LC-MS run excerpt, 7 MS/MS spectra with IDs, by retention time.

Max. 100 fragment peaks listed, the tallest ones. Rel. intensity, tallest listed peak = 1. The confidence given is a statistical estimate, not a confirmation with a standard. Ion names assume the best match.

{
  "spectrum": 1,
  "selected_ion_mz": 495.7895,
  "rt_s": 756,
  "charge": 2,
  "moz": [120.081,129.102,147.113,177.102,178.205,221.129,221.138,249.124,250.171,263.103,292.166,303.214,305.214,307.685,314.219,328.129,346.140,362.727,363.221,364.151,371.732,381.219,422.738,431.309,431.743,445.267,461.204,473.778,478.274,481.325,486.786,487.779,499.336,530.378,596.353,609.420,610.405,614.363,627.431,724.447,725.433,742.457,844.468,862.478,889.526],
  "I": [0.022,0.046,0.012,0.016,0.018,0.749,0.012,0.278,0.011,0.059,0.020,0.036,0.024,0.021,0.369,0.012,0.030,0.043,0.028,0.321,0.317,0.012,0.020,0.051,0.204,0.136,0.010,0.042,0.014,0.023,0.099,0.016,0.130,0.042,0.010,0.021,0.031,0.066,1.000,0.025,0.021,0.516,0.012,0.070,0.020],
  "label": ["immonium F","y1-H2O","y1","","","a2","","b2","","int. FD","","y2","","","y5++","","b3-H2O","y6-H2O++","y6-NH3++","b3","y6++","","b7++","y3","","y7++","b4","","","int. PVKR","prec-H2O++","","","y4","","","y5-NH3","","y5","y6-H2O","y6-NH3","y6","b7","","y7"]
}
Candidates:
- TFDPVKRK (0.99)

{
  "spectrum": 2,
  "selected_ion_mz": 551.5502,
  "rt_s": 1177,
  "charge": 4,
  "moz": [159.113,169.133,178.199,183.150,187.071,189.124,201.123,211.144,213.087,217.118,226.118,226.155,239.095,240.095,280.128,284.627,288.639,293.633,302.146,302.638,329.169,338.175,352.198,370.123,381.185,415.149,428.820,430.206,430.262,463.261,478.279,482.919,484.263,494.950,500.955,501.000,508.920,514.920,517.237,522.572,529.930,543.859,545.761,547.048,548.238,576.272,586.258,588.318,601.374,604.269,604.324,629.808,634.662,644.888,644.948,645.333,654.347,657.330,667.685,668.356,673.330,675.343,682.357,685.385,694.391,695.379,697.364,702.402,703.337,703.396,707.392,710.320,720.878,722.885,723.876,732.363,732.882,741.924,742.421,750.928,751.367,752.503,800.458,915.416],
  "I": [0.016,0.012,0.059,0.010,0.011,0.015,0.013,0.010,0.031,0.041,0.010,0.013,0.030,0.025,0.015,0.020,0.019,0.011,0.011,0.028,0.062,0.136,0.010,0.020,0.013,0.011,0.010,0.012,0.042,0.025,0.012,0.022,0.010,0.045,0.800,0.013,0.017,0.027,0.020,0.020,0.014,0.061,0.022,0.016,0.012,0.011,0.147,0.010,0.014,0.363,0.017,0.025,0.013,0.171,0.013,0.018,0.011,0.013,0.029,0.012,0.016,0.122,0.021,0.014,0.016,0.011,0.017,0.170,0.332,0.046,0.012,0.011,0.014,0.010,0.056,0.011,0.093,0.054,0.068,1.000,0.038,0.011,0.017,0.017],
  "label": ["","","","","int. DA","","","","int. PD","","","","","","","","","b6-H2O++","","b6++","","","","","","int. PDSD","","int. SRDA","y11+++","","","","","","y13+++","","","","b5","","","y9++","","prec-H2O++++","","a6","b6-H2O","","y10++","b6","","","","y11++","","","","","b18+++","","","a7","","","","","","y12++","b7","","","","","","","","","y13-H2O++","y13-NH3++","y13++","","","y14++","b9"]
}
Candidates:
- SSRDASVPDSDKTKRLRTAL (0.90)

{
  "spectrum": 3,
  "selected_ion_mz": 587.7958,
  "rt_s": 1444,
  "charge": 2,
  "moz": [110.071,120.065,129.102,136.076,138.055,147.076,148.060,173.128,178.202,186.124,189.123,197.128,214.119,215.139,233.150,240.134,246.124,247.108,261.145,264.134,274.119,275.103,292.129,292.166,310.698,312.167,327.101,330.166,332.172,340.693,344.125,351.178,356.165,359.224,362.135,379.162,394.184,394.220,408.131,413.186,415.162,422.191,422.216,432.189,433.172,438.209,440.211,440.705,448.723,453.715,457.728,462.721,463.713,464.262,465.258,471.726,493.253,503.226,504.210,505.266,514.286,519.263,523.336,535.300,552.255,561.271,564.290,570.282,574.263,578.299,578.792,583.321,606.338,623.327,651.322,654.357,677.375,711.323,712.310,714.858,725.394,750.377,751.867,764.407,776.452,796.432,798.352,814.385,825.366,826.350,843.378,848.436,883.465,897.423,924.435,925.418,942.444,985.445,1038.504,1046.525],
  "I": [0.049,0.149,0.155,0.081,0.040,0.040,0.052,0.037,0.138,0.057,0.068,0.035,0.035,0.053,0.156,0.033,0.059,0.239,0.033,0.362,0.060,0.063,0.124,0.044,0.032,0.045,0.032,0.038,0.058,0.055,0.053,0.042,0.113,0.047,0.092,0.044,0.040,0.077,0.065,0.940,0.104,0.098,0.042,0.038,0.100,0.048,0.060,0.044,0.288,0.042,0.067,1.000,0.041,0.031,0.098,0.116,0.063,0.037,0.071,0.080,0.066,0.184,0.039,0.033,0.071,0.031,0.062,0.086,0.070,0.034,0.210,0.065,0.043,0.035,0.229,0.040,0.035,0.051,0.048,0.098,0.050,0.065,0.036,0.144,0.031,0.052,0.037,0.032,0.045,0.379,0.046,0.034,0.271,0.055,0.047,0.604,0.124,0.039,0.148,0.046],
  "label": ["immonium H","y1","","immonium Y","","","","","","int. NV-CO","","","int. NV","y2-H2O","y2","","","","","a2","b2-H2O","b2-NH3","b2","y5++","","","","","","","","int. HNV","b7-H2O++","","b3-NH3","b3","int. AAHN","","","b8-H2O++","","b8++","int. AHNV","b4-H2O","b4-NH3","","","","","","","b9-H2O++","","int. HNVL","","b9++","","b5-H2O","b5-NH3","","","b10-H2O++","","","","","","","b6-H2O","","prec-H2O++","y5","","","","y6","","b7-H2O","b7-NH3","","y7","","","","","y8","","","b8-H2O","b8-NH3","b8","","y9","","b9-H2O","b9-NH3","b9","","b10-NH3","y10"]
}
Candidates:
- QYSAAAHNVLT (0.99)

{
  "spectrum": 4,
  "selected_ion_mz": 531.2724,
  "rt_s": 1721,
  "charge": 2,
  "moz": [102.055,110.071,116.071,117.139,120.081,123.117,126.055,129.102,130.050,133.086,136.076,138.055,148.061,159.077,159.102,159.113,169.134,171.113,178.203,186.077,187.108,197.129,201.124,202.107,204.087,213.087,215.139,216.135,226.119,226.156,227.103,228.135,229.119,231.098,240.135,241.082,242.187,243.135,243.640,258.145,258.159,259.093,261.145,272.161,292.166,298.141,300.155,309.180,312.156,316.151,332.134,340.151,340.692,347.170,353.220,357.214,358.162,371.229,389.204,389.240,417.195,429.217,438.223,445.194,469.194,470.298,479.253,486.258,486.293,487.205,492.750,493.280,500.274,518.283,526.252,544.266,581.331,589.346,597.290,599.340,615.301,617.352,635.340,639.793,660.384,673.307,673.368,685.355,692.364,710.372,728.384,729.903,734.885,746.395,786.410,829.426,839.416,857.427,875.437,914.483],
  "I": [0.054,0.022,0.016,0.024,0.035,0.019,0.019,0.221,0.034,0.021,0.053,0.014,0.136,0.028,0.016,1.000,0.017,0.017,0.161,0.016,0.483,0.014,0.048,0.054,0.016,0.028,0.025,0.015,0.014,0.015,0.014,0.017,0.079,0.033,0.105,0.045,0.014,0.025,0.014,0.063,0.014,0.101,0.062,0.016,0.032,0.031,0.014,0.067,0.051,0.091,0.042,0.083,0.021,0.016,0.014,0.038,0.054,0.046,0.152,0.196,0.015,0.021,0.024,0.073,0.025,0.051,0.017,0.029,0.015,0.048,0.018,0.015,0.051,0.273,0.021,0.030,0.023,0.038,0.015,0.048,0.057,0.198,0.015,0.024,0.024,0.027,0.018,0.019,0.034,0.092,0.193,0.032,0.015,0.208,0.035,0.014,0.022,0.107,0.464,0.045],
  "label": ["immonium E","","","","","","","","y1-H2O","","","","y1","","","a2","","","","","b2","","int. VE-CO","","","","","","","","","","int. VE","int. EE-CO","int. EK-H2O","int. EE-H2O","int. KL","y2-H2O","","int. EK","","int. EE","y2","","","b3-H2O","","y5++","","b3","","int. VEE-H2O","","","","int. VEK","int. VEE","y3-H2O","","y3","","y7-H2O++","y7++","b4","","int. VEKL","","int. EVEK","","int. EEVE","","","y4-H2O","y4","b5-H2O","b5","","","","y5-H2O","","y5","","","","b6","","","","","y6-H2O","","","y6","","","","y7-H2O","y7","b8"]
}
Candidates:
- SVEEVEKLE (0.98)

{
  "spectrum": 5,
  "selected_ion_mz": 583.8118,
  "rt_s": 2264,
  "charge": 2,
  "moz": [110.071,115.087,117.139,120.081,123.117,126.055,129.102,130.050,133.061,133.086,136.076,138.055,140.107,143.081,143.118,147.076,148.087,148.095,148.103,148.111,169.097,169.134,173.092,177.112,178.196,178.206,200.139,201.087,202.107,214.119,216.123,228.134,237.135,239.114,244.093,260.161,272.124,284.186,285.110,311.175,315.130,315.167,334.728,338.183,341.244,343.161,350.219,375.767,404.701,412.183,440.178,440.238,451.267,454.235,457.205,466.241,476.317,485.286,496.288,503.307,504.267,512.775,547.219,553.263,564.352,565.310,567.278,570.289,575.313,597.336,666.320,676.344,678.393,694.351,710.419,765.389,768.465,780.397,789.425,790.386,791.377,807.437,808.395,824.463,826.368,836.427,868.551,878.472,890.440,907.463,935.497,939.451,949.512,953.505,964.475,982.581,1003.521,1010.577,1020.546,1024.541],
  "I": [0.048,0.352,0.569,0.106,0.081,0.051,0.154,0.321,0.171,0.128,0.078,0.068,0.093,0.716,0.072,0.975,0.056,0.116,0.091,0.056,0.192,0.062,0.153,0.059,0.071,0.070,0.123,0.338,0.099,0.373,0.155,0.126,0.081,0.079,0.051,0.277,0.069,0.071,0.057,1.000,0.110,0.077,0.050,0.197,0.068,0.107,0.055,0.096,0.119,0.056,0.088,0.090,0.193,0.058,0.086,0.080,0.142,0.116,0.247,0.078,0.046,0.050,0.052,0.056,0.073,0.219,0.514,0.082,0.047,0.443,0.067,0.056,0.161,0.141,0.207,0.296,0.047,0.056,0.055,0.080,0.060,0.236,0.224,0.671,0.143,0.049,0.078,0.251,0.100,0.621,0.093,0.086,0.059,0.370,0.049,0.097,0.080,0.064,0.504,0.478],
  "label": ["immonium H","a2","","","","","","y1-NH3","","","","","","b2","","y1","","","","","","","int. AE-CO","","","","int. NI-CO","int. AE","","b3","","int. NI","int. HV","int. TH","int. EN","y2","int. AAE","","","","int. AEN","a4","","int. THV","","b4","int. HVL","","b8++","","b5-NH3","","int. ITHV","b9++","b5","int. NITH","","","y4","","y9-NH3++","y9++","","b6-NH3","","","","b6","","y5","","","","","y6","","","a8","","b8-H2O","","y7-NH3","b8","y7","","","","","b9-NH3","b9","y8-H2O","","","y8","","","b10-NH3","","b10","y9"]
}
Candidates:
- AAAENITHVLQ (0.90)

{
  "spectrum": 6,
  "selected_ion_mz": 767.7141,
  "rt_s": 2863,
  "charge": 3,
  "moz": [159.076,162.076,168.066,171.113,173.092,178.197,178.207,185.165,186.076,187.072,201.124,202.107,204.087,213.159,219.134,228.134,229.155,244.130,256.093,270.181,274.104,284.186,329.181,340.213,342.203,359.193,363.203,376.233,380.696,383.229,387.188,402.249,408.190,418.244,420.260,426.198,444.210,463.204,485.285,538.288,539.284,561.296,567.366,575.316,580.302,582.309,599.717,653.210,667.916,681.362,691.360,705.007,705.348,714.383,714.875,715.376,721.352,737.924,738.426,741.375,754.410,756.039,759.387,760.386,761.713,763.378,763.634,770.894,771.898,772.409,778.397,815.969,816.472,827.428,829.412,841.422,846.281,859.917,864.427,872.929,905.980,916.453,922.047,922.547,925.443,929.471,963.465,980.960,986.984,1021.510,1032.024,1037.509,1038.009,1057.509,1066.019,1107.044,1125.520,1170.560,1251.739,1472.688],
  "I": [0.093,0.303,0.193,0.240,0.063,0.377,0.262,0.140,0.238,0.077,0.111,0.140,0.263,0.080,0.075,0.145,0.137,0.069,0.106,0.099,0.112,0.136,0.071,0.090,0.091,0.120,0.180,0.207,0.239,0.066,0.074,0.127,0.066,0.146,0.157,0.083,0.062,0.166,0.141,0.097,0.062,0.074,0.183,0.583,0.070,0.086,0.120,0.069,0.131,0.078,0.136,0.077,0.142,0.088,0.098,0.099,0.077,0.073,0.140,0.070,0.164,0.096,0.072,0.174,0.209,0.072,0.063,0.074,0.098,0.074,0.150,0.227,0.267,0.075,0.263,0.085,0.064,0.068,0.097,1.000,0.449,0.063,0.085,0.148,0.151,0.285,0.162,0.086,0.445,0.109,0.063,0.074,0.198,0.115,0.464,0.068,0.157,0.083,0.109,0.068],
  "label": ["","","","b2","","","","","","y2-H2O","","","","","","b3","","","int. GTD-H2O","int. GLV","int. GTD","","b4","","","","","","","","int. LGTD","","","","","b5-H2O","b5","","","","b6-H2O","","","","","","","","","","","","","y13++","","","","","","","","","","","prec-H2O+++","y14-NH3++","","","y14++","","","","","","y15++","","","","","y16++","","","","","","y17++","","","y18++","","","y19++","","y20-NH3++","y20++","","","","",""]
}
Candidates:
- GLGTDISDDQQDIQRGKGLVDA (0.90)

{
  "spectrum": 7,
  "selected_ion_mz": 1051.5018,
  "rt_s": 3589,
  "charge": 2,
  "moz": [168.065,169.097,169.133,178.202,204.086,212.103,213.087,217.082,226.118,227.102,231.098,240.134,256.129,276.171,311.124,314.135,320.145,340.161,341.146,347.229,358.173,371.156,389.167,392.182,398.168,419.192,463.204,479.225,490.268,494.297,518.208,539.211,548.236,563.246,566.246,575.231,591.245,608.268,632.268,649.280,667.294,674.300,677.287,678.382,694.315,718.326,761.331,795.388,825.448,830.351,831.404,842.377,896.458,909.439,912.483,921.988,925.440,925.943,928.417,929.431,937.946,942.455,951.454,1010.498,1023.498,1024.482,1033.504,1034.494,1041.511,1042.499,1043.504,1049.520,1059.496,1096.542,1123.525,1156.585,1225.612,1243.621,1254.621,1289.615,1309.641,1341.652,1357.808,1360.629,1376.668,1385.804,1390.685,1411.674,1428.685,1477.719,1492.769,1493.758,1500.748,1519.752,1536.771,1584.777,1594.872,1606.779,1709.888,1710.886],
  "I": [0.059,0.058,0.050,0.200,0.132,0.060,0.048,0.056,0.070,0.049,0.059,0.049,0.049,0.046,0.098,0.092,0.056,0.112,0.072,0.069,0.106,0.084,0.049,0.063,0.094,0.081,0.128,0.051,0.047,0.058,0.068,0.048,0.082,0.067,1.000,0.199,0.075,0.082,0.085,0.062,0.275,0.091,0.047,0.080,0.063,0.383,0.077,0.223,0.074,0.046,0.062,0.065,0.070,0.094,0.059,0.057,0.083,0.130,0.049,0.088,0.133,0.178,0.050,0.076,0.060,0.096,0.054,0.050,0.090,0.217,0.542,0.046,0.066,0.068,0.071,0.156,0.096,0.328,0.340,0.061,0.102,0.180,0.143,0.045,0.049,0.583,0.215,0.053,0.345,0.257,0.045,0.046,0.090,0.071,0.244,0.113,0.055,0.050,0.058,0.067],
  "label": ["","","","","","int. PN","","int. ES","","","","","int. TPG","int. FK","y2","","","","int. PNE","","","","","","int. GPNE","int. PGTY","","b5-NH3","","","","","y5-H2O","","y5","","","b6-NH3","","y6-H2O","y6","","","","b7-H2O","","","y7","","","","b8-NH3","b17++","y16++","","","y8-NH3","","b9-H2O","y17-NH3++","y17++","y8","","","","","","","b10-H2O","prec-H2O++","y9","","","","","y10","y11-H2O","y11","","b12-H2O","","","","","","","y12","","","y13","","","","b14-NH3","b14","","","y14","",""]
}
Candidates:
- LNGPNESFSITFKTPGTYE (0.90)

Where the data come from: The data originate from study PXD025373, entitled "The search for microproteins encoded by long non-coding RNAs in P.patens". Species: Physcomitrium patens. Sample details: material: gametophore; extract: endogenous peptides. No enzymatic digestion preceded the measurement of these peptides. Spectra from Q Exactive HF, fragmentation method HCD.